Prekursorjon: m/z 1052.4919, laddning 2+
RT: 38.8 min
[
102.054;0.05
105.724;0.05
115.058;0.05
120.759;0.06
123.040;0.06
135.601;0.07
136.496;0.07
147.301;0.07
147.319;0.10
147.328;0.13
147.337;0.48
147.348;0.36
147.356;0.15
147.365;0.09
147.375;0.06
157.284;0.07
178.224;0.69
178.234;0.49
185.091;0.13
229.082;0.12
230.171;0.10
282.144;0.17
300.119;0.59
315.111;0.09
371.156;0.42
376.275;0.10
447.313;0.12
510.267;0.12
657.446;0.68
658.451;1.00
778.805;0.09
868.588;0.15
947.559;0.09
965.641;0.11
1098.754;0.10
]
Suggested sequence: [Acetyl]-GEAAVAEGPC[Carbamidomethyl]PLREDSFTR
Estimated confidence: 0.60
Explained peaks:
y4+ 510.267
b2+ +[Acetyl]-GE 229.082
b3+ +A 300.119
b4+ +A 371.156
imm. E 102.054

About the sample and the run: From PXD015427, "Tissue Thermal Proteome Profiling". The biological material was derived from Rattus norvegicus. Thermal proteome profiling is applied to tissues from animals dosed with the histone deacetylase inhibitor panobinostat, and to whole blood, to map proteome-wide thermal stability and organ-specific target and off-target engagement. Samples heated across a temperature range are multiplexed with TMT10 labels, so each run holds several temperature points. Proteins were subjected to digestion with trypsin. The instrument in this experiment was Q Exactive; ions were fragmented by HCD.